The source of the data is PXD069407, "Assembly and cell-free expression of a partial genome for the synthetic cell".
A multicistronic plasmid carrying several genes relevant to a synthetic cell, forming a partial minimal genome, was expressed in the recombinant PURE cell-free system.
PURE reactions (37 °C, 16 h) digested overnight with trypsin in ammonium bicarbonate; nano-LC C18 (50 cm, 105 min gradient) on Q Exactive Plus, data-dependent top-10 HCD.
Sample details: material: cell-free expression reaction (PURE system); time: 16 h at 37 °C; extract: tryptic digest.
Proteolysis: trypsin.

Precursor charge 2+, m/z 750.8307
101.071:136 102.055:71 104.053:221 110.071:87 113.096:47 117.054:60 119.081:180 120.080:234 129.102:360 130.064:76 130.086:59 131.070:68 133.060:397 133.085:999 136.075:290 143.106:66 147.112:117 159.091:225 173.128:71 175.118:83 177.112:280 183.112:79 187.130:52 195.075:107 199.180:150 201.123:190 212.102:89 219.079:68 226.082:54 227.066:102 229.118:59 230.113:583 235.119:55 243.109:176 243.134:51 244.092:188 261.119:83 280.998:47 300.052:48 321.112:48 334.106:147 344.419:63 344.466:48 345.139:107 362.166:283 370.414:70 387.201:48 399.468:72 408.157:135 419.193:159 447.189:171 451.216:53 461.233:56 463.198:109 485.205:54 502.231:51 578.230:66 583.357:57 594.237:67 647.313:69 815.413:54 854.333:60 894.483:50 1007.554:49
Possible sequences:
* MSDIMFEWVTQN (confidence 0.99)
PTMs: none; Share of listed intensity explained: 39%; Bonds covered: 9 of 11; Protein: CDP-diacylglycerol--serine O-phosphatidyltransferase PssA (pssA, P23830); Measured neutral mass: 1499.647 Da; Order not shown by the fragments: M1-S2, F6-E7
Peaks accounted for: 101.071 = imm(Q); 102.055 = imm(E); 104.053 = imm(M); 120.080 = imm(F); 133.060 = y1; 159.091 = imm(W); 219.079 = b2; 243.109 = y2-H2O; 244.092 = y2-NH3; 261.119 = y2; 334.106 = b3; 345.139 = y3-NH3; 362.166 = y3; 387.201 = WVT internal; 408.157 = MFE internal; 419.193 = a4; 447.189 = b4; 461.233 = y4; 463.198 = FEW internal; 578.230 = b5; 594.237 = MFEW internal; 647.313 = y5; 854.333 = b7